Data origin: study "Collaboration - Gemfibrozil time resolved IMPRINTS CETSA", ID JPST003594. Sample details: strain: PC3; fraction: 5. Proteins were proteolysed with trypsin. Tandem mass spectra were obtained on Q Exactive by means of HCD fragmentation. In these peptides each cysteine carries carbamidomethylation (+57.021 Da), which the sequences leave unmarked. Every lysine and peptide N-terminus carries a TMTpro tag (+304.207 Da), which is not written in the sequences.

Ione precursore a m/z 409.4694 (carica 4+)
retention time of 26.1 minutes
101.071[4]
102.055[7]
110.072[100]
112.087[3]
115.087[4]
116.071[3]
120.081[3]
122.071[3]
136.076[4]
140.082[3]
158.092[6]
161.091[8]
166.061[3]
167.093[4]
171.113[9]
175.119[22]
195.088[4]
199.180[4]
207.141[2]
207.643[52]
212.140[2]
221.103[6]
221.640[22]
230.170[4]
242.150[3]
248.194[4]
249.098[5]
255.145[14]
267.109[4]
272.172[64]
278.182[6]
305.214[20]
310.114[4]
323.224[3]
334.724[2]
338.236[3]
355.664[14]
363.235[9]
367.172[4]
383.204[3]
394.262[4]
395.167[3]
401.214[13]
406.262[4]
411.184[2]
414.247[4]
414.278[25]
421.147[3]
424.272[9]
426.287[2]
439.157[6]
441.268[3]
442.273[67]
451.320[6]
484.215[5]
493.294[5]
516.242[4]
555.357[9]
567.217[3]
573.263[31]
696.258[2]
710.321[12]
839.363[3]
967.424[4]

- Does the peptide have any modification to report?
  No, nothing to report.

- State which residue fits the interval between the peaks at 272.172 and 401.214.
  The spacing comes out at 129.042. That corresponds to glutamate (E), residue mass 129.043.

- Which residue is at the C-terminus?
  The residue is arginine (R).

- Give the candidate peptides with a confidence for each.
  HLLGAEHGDEPR [99%]

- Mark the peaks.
  102.055: imm(E)
110.072: imm(H)
112.087: imm(R-17)
158.092: y1-17
167.093: internal-HG-28
171.113: internal-LG
175.119: y1
195.088: internal-HG
221.640: b1^2
242.150: internal-LGA
249.098: internal-EH-18
255.145: y2-17
267.109: internal-EH
272.172: y2
278.182: b2^2
305.214: cleaved tag
310.114: internal-HGD
334.724: b3^2
355.664: y6^2
363.235: b4^2
383.204: y3-18
395.167: internal-GAEH
401.214: y3
411.184: y7-18^2
414.278: a1
439.157: internal-EHGD
442.273: b1
484.215: y9^2
516.242: y4
555.357: b2
573.263: y5
710.321: y6
839.363: y7
967.424: y9